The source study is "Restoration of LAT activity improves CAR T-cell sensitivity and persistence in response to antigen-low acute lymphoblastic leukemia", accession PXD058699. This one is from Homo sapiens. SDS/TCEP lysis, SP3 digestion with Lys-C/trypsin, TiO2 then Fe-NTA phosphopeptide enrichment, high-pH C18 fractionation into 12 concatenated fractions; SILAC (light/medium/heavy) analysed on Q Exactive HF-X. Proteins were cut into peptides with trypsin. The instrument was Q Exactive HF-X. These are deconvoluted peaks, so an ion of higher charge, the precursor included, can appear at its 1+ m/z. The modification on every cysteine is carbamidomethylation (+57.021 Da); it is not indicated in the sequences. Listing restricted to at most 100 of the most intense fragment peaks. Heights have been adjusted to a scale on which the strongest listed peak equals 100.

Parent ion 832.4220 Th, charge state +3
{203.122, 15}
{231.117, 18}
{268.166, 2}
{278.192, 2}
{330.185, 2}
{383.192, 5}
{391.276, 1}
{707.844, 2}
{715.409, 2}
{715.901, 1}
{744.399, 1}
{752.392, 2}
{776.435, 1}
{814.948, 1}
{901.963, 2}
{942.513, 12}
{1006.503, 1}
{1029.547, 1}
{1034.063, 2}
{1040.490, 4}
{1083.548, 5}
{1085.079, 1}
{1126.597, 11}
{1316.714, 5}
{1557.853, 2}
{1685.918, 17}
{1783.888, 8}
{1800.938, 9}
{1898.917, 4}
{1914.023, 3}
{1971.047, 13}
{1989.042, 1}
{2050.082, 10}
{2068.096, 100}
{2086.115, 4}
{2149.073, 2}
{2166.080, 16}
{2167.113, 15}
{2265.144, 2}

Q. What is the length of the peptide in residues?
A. The peptide has 22 residues.

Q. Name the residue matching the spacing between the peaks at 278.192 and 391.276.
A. The residue mass of leucine or isoleucine (L/I) is 113.084, which matches the gap of 113.084.

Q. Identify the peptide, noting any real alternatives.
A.
- MVVPGLDGAQIPR(+6)DPS(ph)QQELPR(+6) (confident, 99%)

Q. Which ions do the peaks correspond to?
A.
- 2068.096: y(19)-98
- 231.117: b(2)
- 1685.918: y(15)-98
- 2166.080: y(19)
- 203.122: a(2)
- 1971.047: y(18)-98
- 942.513: y(8)-98
- 1800.938: y(16)-98
- 1783.888: y(15)
- 1083.548: y(19)^2+
- 1316.714: y(11)-98
- 383.192: internal PGLD
- 1040.490: y(8)
- 1898.917: y(16)
- 1914.023: y(17)-98
- 330.185: b(3)
- 2265.144: y(20)
- 707.844: y(11)^2+
- 1557.853: y(13)-98
- 278.192: y(2)
- 268.166: internal PGL
- 715.409: y(12)-98^2+
- 391.276: y(3)
- 814.948: y(14)-98^2+
- 776.435: y(6)
- 1006.503: y(17)^2+

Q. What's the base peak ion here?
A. At m/z 2068.096 the ion is y(19)-98, which denotes the last 19 residues (PGLDGAQIPRDPSQQELPR), charge 1+ after loss of phosphoric acid.